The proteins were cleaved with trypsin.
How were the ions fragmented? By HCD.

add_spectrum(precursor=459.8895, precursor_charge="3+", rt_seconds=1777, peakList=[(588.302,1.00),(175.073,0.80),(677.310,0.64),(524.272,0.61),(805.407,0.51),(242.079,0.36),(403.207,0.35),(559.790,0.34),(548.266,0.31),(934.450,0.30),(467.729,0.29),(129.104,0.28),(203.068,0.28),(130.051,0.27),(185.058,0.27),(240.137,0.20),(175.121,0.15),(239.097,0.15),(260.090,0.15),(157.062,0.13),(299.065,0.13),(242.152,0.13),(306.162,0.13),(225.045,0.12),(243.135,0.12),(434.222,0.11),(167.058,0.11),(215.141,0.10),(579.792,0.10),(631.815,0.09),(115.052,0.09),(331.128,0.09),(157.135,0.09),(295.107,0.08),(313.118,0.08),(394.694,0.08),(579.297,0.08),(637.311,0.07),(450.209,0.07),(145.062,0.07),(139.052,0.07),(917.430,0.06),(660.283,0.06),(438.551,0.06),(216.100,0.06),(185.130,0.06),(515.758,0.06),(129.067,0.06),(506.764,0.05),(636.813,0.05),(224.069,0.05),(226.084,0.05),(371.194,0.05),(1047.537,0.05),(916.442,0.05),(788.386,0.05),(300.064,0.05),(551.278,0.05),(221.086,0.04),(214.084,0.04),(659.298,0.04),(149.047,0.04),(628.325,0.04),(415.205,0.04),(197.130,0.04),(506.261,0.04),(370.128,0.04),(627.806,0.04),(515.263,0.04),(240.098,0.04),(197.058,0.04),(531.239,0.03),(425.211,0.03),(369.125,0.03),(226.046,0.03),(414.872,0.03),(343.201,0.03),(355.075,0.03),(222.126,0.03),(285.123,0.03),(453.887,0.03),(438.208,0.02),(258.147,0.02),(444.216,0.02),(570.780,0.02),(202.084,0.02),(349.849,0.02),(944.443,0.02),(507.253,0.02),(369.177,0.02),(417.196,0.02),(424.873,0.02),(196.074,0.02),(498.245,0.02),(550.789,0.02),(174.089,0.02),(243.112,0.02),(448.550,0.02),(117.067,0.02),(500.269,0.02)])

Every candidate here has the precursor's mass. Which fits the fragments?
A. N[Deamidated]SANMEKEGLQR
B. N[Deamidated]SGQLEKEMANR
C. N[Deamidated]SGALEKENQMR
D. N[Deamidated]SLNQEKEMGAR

C (N[Deamidated]SGALEKENQMR). Count of matched b and y ions: 4 for A, 7 for B, 19 for C and 6 for D.

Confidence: 99%
Matched peaks:
mz,ion
117.067,SG-CO internal
129.067,GA internal
145.062,SG internal
157.135,AL-CO internal
175.073,a2
175.121,y1
185.058,b2-H2O
185.130,AL internal
203.068,b2
215.141,LE-CO internal
216.100,SGA internal
240.137,EK-H2O internal
242.079,b3-H2O
242.152,GAL internal
243.112,NQ internal
243.135,LE internal
258.147,EK internal
260.090,b3
306.162,y2
313.118,b4-H2O
331.128,b4
371.194,GALE internal
394.694,y6-NH3++
403.207,y6++
417.196,y3-NH3
434.222,y3
444.216,b5
453.887,precursor-H2O+++
467.729,y7++
515.263,y8-H2O++
515.758,y8-NH3++
524.272,y8++
531.239,y4-NH3
548.266,y4
550.789,y9-H2O++
551.278,y9-NH3++
559.790,y9++
579.297,y10-H2O++
579.792,y10-NH3++
588.302,y10++
631.815,y11++
659.298,y5-H2O
660.283,y5-NH3
677.310,y5
788.386,y6-NH3
805.407,y6
916.442,y7-H2O
917.430,y7-NH3
934.450,y7
944.443,b9
1047.537,y8